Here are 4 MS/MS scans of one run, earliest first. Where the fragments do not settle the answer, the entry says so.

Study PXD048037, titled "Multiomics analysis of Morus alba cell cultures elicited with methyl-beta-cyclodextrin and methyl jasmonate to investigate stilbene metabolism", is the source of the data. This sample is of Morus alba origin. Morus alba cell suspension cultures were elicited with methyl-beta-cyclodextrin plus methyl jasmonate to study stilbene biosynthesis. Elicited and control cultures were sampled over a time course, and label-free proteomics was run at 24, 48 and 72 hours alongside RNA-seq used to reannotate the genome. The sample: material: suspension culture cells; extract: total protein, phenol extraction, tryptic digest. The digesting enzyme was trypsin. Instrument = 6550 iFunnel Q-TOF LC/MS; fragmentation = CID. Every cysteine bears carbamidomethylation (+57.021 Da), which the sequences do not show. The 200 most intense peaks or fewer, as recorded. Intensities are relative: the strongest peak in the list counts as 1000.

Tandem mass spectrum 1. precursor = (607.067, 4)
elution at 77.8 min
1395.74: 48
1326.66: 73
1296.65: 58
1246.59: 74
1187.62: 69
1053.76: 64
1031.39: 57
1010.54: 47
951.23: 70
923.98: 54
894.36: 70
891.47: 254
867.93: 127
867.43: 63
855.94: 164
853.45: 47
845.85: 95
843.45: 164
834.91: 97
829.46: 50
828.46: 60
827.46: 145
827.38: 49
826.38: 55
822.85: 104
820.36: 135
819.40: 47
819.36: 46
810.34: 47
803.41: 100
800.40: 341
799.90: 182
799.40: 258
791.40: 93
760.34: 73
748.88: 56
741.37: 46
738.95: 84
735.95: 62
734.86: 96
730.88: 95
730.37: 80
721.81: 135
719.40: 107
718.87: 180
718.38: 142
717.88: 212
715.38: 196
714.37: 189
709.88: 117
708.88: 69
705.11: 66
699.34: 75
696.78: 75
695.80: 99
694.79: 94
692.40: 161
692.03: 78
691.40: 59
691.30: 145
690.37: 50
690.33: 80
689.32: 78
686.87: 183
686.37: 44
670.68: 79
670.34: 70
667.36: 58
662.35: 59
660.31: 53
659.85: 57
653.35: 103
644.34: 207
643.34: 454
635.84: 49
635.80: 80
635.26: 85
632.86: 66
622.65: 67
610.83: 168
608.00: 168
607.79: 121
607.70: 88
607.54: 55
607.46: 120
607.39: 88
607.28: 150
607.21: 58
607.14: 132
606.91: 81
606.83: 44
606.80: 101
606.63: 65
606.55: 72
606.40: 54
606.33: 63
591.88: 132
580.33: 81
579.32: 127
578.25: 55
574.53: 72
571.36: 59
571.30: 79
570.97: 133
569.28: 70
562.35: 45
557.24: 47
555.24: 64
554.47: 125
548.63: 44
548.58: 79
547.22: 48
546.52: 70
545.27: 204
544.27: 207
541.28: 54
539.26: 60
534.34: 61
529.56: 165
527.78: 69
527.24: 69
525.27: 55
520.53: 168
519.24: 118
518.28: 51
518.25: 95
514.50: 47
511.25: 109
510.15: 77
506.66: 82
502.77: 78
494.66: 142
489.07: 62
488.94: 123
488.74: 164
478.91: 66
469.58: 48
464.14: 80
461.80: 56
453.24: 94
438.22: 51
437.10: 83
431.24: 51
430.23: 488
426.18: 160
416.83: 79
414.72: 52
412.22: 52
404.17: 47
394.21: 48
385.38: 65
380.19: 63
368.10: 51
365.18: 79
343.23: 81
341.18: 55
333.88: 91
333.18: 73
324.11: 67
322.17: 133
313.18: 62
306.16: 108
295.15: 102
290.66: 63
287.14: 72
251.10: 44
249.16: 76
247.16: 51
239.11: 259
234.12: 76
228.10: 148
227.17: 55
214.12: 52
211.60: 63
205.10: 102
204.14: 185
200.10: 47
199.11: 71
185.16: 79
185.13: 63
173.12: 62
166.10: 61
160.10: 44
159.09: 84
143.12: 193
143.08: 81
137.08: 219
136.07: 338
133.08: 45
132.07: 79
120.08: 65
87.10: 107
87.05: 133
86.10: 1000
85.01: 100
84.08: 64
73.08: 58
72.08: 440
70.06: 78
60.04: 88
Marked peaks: 204.14 = y(2); 333.18 = y(3); 430.23 = y(4); 544.27 = y(5); 643.34 = y(6); 714.37 = y(7); 827.46 = y(8); 239.11 = b(2); 579.32 = b(5); 692.40 = b(6); 717.88 = b(12)^2; 478.91 = b(12)^3; 799.40 = b(13)^2; 855.94 = b(14)^2; 570.97 = b(14)^3; 891.47 = b(15)^2; 412.22 = y(4)-18; 527.24 = y(5)-17; 502.77 = b(9)-18^2; 708.88 = b(12)-18^2; 341.18 = internal DKP; 70.06 = Imm-P; 72.08 = Imm-V; 86.10 = Imm-L/I; 87.05 = Imm-N; 136.07 = Imm-Y; 73.08 = Imm-V M+1; 87.10 = Imm-L/I M+1; 431.24 = y(4) M+1; 545.27 = y(5) M+1; 571.30 = b(14)^3 M+1; 580.33 = b(5) M+1; 644.34 = y(6) M+1; 715.38 = y(7) M+1; 718.38 = b(12)^2 M+1; 799.90 = b(13)^2 M+1; 800.40 = b(13)^2 M+2; 828.46 = y(8) M+1; 829.46 = y(8) M+2
What it could be: {"THLINLSDKPEWYLAVNPEGK selected as M+1": "strong"}
Matched intensity: 36% | From protein: Glutathione S-transferase (L484_025426, W9RCX8) | Location: 39-59 | Order not fixed by the main ion series: T1-H2, L3-N5, S7-W12, G20-K21

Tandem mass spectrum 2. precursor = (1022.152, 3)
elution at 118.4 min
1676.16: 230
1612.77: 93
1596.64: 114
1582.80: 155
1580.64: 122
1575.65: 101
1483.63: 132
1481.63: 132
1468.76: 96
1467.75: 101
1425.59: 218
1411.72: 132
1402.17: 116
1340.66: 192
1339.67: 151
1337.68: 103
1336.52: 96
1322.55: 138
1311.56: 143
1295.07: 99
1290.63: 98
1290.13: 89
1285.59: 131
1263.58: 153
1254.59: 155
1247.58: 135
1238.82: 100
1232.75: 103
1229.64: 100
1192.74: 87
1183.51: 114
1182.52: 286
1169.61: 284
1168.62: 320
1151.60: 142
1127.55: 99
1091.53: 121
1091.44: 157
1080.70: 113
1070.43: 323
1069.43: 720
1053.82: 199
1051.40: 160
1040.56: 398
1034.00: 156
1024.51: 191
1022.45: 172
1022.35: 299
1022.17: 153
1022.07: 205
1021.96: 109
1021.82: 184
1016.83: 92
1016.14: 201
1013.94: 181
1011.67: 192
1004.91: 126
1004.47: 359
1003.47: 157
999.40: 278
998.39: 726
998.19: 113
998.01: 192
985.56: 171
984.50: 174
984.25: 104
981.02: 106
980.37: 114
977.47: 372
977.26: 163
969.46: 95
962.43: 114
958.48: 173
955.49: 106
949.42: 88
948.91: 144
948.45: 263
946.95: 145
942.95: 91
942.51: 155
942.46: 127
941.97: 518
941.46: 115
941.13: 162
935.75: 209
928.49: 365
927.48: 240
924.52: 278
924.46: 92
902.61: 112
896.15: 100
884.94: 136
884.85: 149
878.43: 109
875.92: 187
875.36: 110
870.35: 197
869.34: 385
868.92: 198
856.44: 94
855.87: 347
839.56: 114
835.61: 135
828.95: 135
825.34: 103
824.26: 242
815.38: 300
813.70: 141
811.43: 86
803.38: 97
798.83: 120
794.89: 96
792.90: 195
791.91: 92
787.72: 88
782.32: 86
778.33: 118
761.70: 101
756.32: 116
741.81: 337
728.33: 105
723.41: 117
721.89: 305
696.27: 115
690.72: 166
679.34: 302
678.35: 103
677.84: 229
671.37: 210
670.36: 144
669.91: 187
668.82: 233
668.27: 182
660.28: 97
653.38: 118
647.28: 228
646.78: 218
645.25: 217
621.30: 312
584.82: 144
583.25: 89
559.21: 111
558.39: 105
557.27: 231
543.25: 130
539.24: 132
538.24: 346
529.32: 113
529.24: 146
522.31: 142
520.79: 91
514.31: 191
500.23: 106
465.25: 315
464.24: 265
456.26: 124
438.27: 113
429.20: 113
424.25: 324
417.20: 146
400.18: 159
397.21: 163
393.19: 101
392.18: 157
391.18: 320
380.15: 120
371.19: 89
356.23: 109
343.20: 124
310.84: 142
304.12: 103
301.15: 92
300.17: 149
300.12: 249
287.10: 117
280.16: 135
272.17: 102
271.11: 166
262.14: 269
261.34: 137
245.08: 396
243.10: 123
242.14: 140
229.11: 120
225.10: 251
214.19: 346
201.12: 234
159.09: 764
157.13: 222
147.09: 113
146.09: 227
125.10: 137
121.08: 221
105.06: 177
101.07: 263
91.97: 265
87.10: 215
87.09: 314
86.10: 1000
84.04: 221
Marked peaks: 262.14 = y(2); 391.18 = y(3); 538.24 = y(4); 782.32 = y(6); 869.34 = y(7); 998.39 = y(8); 1069.43 = y(9); 1182.52 = y(10); 1311.56 = y(11); 1425.59 = y(12); 741.81 = y(13)^2; 855.87 = y(15)^2; 948.91 = y(16)^2; 1254.59 = y(22)^2; 856.44 = b(8); 927.48 = b(9); 464.24 = b(9)^2; 1040.56 = b(10); 520.79 = b(10)^2; 1168.62 = b(11); 584.82 = b(11)^2; 677.84 = b(12)^2; 1467.75 = b(13); 1582.80 = b(14); 791.91 = b(14)^2; 941.97 = b(17)^2; 1402.17 = b(25)^2; 980.37 = y(8)-18; 1051.40 = y(9)-18; 583.25 = y(10)-17^2; 647.28 = y(11)-18^2; 1580.64 = y(14)-17; 1151.60 = b(11)-17; 1337.68 = b(12)-17; 868.92 = b(16)-17^2; 214.19 = a(2); 1016.14 = prec-18^3; 287.10 = internal DGN; 371.19 = internal AIDA; 400.18 = internal LDGN; 429.20 = internal IEDA; 84.04 = Imm-E-18; 86.10 = Imm-L/I; 159.09 = Imm-W; 87.10 = Imm-L/I M+1; 392.18 = y(3) M+1; 539.24 = y(4) M+1; 870.35 = y(7) M+1; 1070.43 = y(9) M+1; 1183.51 = y(10) M+1; 1468.76 = b(13) M+1
What it could be: {"KIEDAIDAAIQWLDGNQ[+0.9840]LAESDEFEDK": "weak", "KIEDAIDAAIQWLDGNQLAESDEFEDK selected as M+1": "very weak", "KIEDAIDAAIQWLDGN[+0.9840]QLAESDEFEDK": "very weak"}
From protein: Heat shock 70 kDa protein 4 (L484_026318, W9R8D4) | Location: 575-601

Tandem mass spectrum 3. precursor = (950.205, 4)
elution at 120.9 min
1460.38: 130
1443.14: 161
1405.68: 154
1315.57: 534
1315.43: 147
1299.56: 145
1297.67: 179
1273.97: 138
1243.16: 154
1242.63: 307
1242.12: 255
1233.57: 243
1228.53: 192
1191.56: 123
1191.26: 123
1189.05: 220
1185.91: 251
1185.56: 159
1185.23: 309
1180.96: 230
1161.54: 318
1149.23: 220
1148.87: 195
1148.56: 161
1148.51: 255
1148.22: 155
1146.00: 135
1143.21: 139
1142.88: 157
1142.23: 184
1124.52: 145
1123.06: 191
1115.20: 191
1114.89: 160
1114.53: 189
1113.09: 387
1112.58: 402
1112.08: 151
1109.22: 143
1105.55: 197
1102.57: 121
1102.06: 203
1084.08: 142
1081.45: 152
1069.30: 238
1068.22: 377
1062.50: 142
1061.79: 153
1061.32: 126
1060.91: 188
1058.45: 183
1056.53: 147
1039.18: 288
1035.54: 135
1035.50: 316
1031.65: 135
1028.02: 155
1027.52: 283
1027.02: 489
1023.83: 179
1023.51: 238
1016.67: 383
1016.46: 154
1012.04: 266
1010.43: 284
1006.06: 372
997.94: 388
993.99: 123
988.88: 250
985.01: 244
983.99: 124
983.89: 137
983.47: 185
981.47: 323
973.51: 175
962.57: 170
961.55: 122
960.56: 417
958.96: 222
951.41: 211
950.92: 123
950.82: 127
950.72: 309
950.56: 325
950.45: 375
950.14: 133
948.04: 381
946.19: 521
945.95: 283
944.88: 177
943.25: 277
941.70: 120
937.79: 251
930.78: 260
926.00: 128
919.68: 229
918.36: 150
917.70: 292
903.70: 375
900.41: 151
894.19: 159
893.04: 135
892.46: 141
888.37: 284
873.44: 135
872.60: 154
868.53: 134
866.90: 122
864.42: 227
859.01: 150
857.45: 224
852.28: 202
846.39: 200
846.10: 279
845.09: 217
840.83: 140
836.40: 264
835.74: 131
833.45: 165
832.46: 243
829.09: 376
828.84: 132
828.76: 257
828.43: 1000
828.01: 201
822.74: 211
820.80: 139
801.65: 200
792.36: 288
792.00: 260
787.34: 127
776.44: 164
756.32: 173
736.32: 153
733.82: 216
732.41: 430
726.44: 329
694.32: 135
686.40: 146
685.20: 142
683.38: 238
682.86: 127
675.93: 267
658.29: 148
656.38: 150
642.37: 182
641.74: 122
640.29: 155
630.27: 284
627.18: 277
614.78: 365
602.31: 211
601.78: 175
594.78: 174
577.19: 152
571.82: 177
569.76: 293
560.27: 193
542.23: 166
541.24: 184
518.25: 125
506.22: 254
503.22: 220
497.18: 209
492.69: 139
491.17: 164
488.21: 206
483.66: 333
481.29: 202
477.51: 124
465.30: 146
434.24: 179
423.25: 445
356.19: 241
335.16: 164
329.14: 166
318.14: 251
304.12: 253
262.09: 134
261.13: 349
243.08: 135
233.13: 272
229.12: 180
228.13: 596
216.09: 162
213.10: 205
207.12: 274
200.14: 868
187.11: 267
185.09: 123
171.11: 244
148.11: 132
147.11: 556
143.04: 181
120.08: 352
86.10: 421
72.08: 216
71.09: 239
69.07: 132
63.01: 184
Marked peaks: 147.11 = y(1); 726.44 = y(8); 960.56 = y(10); 732.41 = y(14)^2; 926.00 = y(17)^2; 1027.02 = y(19)^2; 1112.08 = y(21)^2; 1242.12 = y(23)^2; 828.43 = y(23)^3; 1114.53 = y(30)^3; 1148.22 = y(31)^3; 228.13 = b(2); 356.19 = b(3); 1010.43 = b(8); 1081.45 = b(9); 1228.53 = b(10); 1315.57 = b(11); 200.14 = a(2); 945.95 = prec-17^4; 318.14 = internal PYG; 72.08 = Imm-V; 86.10 = Imm-L/I; 120.08 = Imm-F; 961.55 = y(10) M+1; 1027.52 = y(19)^2 M+1; 1028.02 = y(19)^2 M+2; 1148.56 = y(31)^3 M+1; 1242.63 = y(23)^2 M+1
What it could be: {"NIQTCLEEAFSPYGISDWNSVFWAPHPGGAAIIK + a sodium ion in place of a proton (+21.982 Da) (site open)": "weak"}

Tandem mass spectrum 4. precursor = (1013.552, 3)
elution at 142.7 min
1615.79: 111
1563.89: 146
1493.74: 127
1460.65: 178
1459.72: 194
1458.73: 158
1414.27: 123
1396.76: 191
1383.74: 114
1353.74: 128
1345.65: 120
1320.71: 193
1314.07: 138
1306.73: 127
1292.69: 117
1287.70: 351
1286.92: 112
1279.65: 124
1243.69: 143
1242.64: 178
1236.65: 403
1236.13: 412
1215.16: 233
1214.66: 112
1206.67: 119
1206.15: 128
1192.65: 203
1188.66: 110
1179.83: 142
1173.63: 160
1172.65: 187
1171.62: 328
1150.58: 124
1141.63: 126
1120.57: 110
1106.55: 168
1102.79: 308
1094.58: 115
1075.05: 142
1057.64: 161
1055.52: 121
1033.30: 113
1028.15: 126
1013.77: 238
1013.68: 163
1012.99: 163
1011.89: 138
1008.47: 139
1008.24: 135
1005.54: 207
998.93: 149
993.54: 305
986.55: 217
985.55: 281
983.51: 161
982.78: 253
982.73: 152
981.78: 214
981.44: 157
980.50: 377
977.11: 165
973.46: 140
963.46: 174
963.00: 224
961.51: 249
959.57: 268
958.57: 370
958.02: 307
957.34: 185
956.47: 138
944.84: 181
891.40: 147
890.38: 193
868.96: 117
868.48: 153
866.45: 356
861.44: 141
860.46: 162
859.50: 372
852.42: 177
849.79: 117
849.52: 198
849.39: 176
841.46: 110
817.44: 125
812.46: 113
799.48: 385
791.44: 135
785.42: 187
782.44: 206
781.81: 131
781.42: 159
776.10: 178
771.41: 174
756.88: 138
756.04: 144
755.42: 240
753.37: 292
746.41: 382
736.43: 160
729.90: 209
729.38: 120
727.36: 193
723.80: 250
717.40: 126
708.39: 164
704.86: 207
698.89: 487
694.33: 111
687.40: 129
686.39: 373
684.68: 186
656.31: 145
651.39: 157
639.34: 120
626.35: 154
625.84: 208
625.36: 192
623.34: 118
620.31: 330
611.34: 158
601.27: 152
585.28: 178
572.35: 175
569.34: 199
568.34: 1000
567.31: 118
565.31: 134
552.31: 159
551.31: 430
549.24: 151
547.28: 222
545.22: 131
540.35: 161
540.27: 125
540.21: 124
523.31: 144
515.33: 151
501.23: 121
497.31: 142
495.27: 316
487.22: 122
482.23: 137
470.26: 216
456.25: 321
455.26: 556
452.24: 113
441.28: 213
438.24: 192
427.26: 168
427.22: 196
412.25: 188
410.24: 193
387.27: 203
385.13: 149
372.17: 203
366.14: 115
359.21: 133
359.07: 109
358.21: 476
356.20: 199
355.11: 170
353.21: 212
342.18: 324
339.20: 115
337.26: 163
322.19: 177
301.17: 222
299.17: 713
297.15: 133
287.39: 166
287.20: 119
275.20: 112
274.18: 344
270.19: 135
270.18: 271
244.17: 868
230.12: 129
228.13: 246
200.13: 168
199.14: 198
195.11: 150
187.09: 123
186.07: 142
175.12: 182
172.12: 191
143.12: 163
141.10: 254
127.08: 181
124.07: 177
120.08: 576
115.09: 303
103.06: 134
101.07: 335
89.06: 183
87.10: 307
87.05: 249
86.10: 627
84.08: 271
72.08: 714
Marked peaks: 175.12 = y(1); 274.18 = y(2); 387.27 = y(3); 515.33 = y(4); 572.35 = y(5); 686.39 = y(6); 799.48 = y(7); 985.55 = y(8); 1171.62 = y(10); 1242.64 = y(11); 1458.73 = y(13); 1236.65 = y(23)^2; 299.17 = b(3); 781.42 = b(7); 980.50 = b(9); 1192.65 = b(11); 1396.76 = b(13); 698.89 = b(13)^2; 755.42 = b(14)^2; 841.46 = b(16)^2; 963.00 = b(19)^2; 1120.57 = b(21)^2; 497.31 = y(4)-18; 756.88 = y(14)-17^2; 746.41 = b(14)-18^2; 782.44 = b(15)-17^2; 143.12 = a(2); 72.08 = Imm-V; 86.10 = Imm-L/I; 87.05 = Imm-N; 101.07 = Imm-Q; 120.08 = Imm-F; 687.40 = y(6) M+1; 986.55 = y(8) M+1
What it could be: {"LGQPK[+43.0058]DVAQLVGFLATDAGEWINGQIVR": "moderate"}